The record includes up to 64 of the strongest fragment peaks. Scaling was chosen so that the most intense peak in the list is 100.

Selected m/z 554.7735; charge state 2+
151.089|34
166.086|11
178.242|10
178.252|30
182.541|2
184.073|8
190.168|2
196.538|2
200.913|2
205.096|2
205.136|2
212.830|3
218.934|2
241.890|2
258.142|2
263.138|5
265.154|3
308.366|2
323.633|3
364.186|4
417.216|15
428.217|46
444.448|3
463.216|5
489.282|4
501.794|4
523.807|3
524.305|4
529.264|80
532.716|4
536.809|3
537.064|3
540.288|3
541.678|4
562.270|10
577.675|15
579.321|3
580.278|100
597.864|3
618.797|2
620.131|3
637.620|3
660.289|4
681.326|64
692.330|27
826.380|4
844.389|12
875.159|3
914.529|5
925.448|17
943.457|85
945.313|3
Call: ATLMYTYVF [confident]
Modifications: none
Error: +1.2 ppm
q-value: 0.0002
Protein match: E3 ubiquitin-protein ligase ARIH1 (ARIH1, Q9Y4X5)
Position in protein: 470-478
Taxon: Homo sapiens
Peak assignments:
| m/z | ion |
|---|---|
| 166.086 | y1+ |
| 265.154 | y2+ |
| 428.217 | y3+ |
| 529.264 | y4+ |
| 692.330 | y5+ |
| 417.216 | b4+ |
| 580.278 | b5+ |
| 681.326 | b6+ |
| 844.389 | b7+ |
| 943.457 | b8+ |
| 562.270 | b5-H2O+ |
| 826.380 | b7-H2O+ |
| 925.448 | b8-H2O+ |
| 263.138 | YV internal |
| 364.186 | TYV internal |

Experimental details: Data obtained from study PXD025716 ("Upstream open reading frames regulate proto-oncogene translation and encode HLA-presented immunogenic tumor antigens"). Organism: Homo sapiens. Peptides analyzed as is, no protease digest. MS2 fragmentation method: CID.